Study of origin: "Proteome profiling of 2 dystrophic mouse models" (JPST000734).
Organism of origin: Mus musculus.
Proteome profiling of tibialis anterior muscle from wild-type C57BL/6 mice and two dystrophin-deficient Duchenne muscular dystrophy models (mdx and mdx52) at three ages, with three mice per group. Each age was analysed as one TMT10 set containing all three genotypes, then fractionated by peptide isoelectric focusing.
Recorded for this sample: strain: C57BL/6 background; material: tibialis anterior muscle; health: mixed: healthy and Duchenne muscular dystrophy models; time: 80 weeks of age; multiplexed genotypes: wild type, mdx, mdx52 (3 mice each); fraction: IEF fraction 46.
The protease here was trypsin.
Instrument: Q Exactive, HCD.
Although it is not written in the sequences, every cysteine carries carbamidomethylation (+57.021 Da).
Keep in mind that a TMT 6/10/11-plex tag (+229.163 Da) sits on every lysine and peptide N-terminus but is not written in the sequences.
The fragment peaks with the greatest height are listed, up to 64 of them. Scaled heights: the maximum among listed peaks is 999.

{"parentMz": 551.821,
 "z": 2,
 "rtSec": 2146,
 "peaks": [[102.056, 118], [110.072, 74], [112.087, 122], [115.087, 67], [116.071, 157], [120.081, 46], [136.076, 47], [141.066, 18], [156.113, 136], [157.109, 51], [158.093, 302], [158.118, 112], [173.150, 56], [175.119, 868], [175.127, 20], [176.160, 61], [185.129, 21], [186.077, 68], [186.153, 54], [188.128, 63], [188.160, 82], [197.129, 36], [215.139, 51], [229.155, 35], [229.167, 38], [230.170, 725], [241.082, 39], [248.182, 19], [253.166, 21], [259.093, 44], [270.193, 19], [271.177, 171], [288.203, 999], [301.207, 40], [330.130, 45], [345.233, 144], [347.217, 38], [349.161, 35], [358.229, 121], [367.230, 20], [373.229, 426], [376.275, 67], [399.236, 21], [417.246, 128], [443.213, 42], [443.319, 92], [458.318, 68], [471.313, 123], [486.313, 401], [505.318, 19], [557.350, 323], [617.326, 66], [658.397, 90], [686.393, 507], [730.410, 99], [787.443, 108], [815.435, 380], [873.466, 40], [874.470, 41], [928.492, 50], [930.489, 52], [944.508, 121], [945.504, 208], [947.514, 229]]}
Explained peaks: y1 +R 175.12, y2 +L 288.20, y3 +E 417.25, y5 +AE 617.33, y6 +L 730.41, b1 +E(me) 373.23, b2 +L 486.31, b3 +A 557.35, b4 +E 686.39, b5 +E 815.44, y1-H2O 157.11, y1-NH3 158.09, y2-H2O 270.19, y2-NH3 271.18, y3-H2O 399.24, a1 345.23, a2 458.32, a4 658.40, a5 787.44, int(LA) 185.13, int(EE-H2O) 241.08, int(EE) 259.09, int(AEE) 330.13, int(LAEE) 443.21, immonium E 102.06, immonium R-NH3 112.09, intact tag 230.17
Best match: E(me)LAEELR
Confidence in the match: highly likely
Also possible: -
Mods: methylation on E1
Calculated mass: 1101.6233 Da
Matched intensity: 71%
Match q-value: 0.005
Precursor neutral mass: 1101.627 Da